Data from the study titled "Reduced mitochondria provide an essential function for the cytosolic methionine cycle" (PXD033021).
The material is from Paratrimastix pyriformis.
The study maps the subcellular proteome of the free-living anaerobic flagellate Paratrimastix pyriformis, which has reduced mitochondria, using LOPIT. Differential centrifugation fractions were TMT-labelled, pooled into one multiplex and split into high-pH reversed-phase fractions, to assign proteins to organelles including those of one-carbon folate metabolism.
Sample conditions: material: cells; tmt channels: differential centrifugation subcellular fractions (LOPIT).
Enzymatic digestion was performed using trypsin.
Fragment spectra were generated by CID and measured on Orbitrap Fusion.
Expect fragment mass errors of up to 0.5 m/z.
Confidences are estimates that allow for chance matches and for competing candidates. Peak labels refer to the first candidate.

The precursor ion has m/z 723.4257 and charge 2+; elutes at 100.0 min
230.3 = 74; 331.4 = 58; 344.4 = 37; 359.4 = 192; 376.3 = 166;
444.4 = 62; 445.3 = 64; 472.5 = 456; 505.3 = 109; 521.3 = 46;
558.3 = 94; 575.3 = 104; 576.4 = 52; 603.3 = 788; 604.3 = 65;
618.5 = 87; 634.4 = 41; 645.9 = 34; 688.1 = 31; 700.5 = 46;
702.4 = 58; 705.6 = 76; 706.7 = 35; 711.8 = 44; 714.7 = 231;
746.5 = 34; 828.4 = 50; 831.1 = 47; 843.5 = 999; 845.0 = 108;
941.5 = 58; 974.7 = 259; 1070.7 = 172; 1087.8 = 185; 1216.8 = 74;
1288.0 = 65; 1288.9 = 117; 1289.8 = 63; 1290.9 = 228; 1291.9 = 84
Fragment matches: 843.5 [y5], 603.3 [b3], 472.5 [b2], 974.7 [y6], 714.7 [prec-18^2], 359.4 [b1], 1087.8 [y7], 1070.7 [b7], 376.3 [y1], 505.3 [y2], 575.3 [a3], 618.5 [y3], 604.3 [b3 M+1], 444.4 [a2], 941.5 [b6], 331.4 [a1], 828.4 [b5], 700.5 [b4], 746.5 [y4]
Likeliest peptide: [TMT6plex]-ELMPQLEK[TMT6plex]
Match confidence: 99%
Mods: a TMT 6/10/11-plex tag on the N-terminus and a TMT 6/10/11-plex tag on K8 | Molecular formula: C59[13C]8H114N12[15N]2O18S | Calculated mass: 1444.8365 Da | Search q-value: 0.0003 | Protein: Dynein heavy chain 1 (PAPYR_1981, A0ABQ8UXC6) | Residues: 3010-3017 | Taxon: Paratrimastix pyriformis | Stretches of unproven order: none